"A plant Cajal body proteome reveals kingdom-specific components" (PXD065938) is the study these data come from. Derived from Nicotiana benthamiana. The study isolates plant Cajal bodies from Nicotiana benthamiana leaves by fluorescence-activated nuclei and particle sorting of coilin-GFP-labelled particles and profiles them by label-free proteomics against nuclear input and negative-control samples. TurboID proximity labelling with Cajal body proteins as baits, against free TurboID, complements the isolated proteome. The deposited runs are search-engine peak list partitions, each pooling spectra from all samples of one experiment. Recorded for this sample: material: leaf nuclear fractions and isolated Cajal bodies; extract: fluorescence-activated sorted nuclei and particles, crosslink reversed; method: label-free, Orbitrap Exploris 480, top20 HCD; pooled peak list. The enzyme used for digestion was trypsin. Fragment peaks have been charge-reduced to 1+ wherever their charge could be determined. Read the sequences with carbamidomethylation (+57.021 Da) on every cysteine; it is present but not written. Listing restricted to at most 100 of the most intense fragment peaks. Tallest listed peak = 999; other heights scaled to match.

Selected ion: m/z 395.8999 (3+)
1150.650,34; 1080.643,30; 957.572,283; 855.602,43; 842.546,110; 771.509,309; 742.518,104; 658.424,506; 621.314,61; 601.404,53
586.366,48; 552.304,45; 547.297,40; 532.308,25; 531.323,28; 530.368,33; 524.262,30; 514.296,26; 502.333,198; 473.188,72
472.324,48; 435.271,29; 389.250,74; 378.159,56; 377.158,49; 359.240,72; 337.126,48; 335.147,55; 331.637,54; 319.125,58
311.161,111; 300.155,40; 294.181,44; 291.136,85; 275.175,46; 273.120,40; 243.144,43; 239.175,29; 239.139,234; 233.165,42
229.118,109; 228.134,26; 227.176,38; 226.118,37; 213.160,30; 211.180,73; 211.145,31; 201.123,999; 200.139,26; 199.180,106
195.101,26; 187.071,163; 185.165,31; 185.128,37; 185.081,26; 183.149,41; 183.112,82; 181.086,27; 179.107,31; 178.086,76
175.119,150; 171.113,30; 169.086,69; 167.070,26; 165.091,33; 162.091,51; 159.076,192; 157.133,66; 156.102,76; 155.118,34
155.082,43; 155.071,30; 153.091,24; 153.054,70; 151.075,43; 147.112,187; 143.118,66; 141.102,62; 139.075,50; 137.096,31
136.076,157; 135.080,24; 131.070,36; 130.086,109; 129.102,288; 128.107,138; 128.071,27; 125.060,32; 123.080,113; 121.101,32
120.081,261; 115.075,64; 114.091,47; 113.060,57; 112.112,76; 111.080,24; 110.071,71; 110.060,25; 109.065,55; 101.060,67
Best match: DIDALGVLNKK
Posterior probability: 0.99
Other contenders: none
Modifications: none
Elemental formula: C52H92N14O17
Stretches of unproven order: D1-I2, N9-K10
Matched peaks:
* 147.112 = y(1)
* 389.250 = y(3)
* 502.333 = y(4)
* 601.404 = y(5)
* 658.424 = y(6)
* 771.509 = y(7)
* 842.546 = y(8)
* 957.572 = y(9)
* 229.118 = b(2)
* 129.102 = y(1)-H2O
* 130.086 = y(1)-NH3
* 201.123 = a(2)
* 300.155 = internal IDA